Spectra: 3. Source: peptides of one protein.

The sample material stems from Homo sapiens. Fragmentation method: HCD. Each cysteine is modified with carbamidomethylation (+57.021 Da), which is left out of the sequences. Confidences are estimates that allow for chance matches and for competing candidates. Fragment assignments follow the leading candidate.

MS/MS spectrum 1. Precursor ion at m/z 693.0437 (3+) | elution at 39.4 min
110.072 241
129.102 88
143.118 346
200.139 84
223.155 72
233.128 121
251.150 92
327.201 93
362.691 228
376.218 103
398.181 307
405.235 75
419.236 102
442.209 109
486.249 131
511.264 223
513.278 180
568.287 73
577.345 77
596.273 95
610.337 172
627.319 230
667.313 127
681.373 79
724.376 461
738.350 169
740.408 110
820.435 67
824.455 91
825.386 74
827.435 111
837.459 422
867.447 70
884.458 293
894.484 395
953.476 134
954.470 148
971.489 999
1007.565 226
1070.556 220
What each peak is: 110.07 -> immonium H, 129.10 -> y1-H2O, 143.12 -> a2, 223.16 -> internal HI-CO, 251.15 -> internal HI, 327.20 -> internal IVN, 376.22 -> y4, 398.18 -> internal PYH, 486.25 -> y10 2+, 511.26 -> internal IPYH, 513.28 -> y5, 568.29 -> b5, 610.34 -> internal PYHIV, 627.32 -> y6, 681.37 -> b6, 724.38 -> internal PYHIVN, 740.41 -> y7, 827.44 -> y8, 884.46 -> y9, 894.48 -> b8, 953.48 -> y10-H2O, 954.47 -> y10-NH3, 971.49 -> y10, 1007.57 -> b9, 1070.56 -> y11
Suggested sequence: GIPYHIVNIVSGSLNHAASK
Est. probability: 99%

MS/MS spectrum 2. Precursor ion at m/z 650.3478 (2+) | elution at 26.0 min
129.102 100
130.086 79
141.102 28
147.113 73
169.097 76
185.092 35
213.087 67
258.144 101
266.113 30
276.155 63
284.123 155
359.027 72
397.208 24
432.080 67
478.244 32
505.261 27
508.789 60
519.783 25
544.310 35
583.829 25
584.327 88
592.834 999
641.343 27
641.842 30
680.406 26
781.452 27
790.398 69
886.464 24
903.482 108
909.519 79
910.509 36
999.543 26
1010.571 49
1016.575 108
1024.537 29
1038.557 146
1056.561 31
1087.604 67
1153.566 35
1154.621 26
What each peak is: 129.10 -> y1-H2O, 130.09 -> y1-NH3, 141.10 -> internal PA-CO, 147.11 -> y1, 169.10 -> internal PA, 185.09 -> a2, 213.09 -> b2, 258.14 -> y2-H2O, 266.11 -> b3-H2O, 276.16 -> y2, 284.12 -> b3, 397.21 -> b4, 505.26 -> y4, 508.79 -> y8 2+, 544.31 -> y9 2+, 583.83 -> y10-H2O 2+, 584.33 -> y10-NH3 2+, 592.83 -> y10 2+, 641.34 -> parent-H2O 2+, 641.84 -> parent-NH3 2+, 680.41 -> internal PALIRE, 790.40 -> y6, 886.46 -> y7-NH3, 903.48 -> y7, 999.54 -> y8-NH3, 1016.58 -> y8, 1024.54 -> b9, 1087.60 -> y9, 1153.57 -> b10
Suggested sequence: DPALIRETQEK
Est. probability: 99%

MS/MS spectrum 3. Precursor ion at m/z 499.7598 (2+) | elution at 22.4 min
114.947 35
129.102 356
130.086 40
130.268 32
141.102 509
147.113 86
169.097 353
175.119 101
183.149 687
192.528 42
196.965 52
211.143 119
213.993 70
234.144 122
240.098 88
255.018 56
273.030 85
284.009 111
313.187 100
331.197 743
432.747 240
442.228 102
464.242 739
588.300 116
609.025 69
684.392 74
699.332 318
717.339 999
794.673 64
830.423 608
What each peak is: 129.10 -> y1-H2O, 130.09 -> y1-NH3, 141.10 -> a2, 147.11 -> y1, 169.10 -> b2, 183.15 -> internal PI-CO, 211.14 -> internal PI, 234.14 -> y2, 313.19 -> y3-H2O, 331.20 -> y3, 442.23 -> y4-H2O, 464.24 -> y8 2+, 588.30 -> y5, 699.33 -> y6-H2O, 717.34 -> y6, 830.42 -> y7
Suggested sequence: APIEQEPSK
Est. probability: 99%

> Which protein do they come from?
Serine--tRNA ligase, cytoplasmic (SARS1, P49591).

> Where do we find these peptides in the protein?
DPALIRETQEK (15-25), GIPYHIVNIVSGSLNHAASK (356-375), APIEQEPSK (474-482).

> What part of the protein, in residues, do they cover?
8%, that is 40 of 514 residues.